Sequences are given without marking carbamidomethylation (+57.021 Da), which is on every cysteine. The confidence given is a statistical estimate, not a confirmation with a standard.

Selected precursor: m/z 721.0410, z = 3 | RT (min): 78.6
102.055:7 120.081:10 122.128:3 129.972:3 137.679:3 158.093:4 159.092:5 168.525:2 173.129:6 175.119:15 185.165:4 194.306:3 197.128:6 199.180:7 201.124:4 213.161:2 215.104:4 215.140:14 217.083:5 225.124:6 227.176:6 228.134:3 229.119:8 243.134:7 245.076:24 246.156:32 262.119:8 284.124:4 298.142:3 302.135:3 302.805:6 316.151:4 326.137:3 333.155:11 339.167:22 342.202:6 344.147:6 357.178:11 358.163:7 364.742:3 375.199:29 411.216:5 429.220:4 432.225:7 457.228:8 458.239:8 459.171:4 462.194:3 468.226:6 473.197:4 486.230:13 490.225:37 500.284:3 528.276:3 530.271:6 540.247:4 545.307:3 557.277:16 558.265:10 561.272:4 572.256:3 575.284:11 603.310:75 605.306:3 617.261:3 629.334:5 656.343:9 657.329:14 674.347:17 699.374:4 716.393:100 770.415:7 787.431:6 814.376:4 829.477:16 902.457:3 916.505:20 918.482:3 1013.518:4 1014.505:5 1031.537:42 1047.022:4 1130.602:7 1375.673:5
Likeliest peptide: ELNFAVIDEVDSILIDEAR
Match confidence: secure, 99%
Modified residues: none; Chemical formula: C95H153N23O34; Theoretical neutral mass: 2160.0950 Da; Error: +2.8 ppm; Intensity explained: 87%; Backbone bonds with an ion: 16 of 18; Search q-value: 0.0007; Residues whose order the peaks leave open: E1-L2, F4-A5
Peak labels: 102.055: a_1, 120.081: immonium F, 158.093: y_1-NH3, 173.129: int SI-CO, 175.119: y_1, 185.165: int VI-CO, 199.180: int IL-CO, 201.124: int SI, 213.161: int VI, 215.104: int VD, 215.140: a_2, 217.083: int DE-CO, 225.124: b_2-H2O, 227.176: int IL, 228.134: int LN, 229.119: int ID, 243.134: b_2, 245.076: int DE, 246.156: y_2, 262.119: int NF, 284.124: int VDS-H2O, 298.142: int DSI-H2O, 302.135: int VDS, 316.151: int DSI, 326.137: int DEV-H2O, 333.155: int NFA, 339.167: b_3-H2O, 342.202: int LID, 344.147: int DEV, 357.178: b_3, 358.163: int IDE, 375.199: y_3, 432.225: int NFAV, 457.228: int VIDE, 459.171: int DEVD, 473.197: y_4-NH3, 486.230: b_4-H2O, 490.225: y_4, 557.277: b_5-H2O, 558.265: b_5-NH3, 575.284: b_5, 603.310: y_5, 656.343: b_6-H2O, 657.329: b_6-NH3, 674.347: b_6, 699.374: y_6-NH3, 716.393: y_6, 770.415: b_7-NH3, 787.431: b_7, 829.477: y_7, 902.457: b_8, 916.505: y_8, 1013.518: y_9-H2O, 1014.505: y_9-NH3, 1031.537: y_9, 1130.602: y_10

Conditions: Protease for the digest: trypsin.